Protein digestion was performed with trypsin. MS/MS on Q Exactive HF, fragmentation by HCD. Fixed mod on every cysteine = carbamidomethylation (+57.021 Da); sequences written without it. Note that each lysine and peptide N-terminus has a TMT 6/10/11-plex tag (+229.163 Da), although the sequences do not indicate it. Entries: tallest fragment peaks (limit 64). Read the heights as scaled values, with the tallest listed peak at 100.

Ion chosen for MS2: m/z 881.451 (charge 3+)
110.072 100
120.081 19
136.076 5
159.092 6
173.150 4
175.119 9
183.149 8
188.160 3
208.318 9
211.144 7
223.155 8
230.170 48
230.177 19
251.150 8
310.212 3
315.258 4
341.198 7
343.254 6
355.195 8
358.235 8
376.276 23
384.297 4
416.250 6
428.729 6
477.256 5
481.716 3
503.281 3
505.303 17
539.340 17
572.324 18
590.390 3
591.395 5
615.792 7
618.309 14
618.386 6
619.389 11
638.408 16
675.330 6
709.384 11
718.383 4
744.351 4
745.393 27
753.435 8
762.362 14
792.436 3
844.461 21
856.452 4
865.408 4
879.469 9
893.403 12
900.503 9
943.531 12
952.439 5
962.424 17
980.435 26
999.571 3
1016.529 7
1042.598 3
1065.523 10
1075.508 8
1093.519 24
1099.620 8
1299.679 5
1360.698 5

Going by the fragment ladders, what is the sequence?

With m/z 881.451 and charge 3+, the precursor has a neutral mass of 2641.331 Da.

We read the y series from the C-terminus, starting from water plus a proton (19.018):
y1 376.276: +357.258 = K(+229.16)
y2 539.340: +163.064 = Y
y3 638.408: +99.068 = V
y4 753.435: +115.027 = D
y5 900.503: +147.068 = F
y6 999.571: +99.068 = V
y? 1299.679: +300.108 = tentatively H + Y, or N + W, order unknown
How far from the last y ion to MH+? 1342.66 = residues not identified by this step

b series, read from the N-terminus, beginning at a proton (1.007):
b1 416.250: +415.243 = W with the terminal +229.16
b2 503.281: +87.031 = S
b3 618.309: +115.028 = D
b4 675.330: +57.021 = G
b5 762.362: +87.032 = S
b6 893.403: +131.041 = M
b7 980.435: +87.032 = S
b8 1093.519: +113.084 = L/I

The complement of y 1299.679 lies 250.15 from b 1093.519: tentatively H + L/I, order unknown

Reading, N- to C-terminus: WSDGSMSL[gap 250.15][gap 300.108]VFDVYK (unresolved stretches are given as masses). Any L could be I.

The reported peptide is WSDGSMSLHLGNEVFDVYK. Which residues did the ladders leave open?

- HL: calculated 250.143, observed 250.15
- GNE: calculated 300.107, observed 300.108
Total: 2641.325 Da calculated, 2641.331 Da from the precursor.

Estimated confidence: very strong, 99%
Fragment matches: [(110.072, "Imm-H"), (120.081, "Imm-F"), (136.076, "Imm-Y"), (159.092, "Imm-W"), (223.155, "int(LH-CO)"), (230.170, "tag ion"), (251.150, "int(LH)"), (376.276, "y1"), (416.250, "b1"), (503.281, "b2"), (539.340, "y2"), (615.792, "b9²⁺"), (618.309, "b3"), (638.408, "y3"), (675.330, "b4"), (744.351, "b5-H2O"), (753.435, "y4"), (762.362, "b5"), (865.408, "a6"), (893.403, "b6"), (900.503, "y5"), (952.439, "a7"), (962.424, "b7-H2O"), (980.435, "b7"), (999.571, "y6"), (1065.523, "a8"), (1075.508, "b8-H2O"), (1093.519, "b8"), (1299.679, "y9")]